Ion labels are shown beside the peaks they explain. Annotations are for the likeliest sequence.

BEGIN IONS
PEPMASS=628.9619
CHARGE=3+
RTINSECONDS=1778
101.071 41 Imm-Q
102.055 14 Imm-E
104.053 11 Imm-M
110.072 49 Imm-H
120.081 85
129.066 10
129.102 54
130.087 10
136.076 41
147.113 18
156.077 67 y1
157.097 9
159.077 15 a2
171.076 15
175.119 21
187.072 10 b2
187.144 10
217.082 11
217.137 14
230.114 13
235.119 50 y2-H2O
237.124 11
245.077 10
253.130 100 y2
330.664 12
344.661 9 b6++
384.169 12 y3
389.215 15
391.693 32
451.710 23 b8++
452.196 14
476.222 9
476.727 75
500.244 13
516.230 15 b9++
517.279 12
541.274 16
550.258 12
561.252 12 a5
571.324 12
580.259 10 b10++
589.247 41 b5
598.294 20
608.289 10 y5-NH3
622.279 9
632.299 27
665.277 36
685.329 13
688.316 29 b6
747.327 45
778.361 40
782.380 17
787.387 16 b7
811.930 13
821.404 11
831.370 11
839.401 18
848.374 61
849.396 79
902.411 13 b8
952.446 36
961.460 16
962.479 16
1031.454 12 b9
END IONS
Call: DAQHHVVDEQTQIMPH - 0.99
Calculated mass: 1883.8584 Da | Bond coverage: 10 of 15 | Observed mass: 1883.864 Da | Cleavage: one end was not made by the enzyme

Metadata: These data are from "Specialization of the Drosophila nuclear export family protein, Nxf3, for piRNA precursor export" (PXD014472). The sample was prepared from Drosophila melanogaster. The study asks how piRNA precursors from dual-strand clusters in Drosophila ovaries are exported from the nucleus, and identifies Bootlegger and Nxf3 as required factors. Nxf3 was immunoprecipitated from wild-type ovaries and its co-purifying proteins were identified by mass spectrometry. Sample conditions: strain: w1118; material: ovary; genotype: wild type (control); time: 3-5 days old; treatment: Nxf3 immunoprecipitation; extract: anti-Nxf3 immunoprecipitate, on-bead trypsin digest. Digestion was done with trypsin. Instrument = Q Exactive HF; fragmentation = HCD.